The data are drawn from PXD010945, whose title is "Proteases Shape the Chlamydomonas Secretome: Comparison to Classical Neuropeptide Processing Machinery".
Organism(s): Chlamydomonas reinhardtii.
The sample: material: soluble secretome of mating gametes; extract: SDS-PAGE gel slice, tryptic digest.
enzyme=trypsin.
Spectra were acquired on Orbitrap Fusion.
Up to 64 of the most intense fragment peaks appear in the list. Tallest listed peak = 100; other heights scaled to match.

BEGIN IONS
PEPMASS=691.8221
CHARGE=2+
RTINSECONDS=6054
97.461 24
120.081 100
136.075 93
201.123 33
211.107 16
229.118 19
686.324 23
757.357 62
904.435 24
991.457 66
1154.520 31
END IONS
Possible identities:
1. EVYSFAYNFSR | 0.99
Elemental formula: C65H87N15O19 | Intensity explained: 95% | Bonds covered: 5 of 10 | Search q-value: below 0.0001 | Source protein: Defective in cullin neddylation protein (CHLRE_12g487400v5, A0A2K3D2D4) | Species: Chlamydomonas reinhardtii
Annotation:
m/z 686.32: y5
m/z 757.36: y6
m/z 904.44: y7
m/z 991.46: y8
m/z 1154.52: y9
m/z 229.12: b2
m/z 211.11: b2-H2O
m/z 201.12: a2
m/z 120.08: immonium F
m/z 136.08: immonium Y